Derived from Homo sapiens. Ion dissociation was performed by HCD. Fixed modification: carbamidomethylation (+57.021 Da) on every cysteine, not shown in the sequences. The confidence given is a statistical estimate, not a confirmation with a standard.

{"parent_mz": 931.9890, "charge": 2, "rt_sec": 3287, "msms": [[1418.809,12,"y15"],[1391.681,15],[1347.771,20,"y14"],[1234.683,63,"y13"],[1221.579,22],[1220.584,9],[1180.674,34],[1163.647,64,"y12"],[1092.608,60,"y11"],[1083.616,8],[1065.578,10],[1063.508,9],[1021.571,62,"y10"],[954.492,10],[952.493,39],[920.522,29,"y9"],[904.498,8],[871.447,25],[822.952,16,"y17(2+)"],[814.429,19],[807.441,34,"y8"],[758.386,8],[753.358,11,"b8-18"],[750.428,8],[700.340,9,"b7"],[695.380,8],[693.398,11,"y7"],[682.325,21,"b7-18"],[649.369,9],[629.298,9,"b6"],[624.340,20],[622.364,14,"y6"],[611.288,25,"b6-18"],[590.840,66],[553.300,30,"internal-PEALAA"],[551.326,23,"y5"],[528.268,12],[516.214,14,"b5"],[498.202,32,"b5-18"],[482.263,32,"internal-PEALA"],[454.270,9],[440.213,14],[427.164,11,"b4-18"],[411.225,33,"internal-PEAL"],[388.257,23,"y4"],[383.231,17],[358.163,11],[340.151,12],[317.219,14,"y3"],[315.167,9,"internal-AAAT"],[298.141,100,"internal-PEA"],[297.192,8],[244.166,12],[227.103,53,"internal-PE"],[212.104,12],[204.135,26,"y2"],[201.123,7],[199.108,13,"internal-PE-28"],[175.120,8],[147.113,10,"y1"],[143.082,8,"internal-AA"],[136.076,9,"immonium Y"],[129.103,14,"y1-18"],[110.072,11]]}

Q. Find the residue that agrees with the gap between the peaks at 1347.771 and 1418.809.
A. The two peaks differ by 71.038; this matches alanine (A), residue mass 71.037.

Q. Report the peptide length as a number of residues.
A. 19 amino acid residues.

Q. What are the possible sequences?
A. SMPEALAAATINAAYALGK
Certainty: secure, 99%

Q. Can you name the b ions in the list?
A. b5, b6 and b7.

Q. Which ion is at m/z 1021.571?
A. m/z 1021.571 is assigned as y10, that is, the last 10 residues (TINAAYALGK), charge 1+.

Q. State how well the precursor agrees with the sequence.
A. Referenced to the computed m/z of 931.9877, the error is +1.4 ppm.

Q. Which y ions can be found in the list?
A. y1, y2, y3, y4, y5, y6, y7, y8, y9, y10, y11, y12, y13, y14, y15 and y17.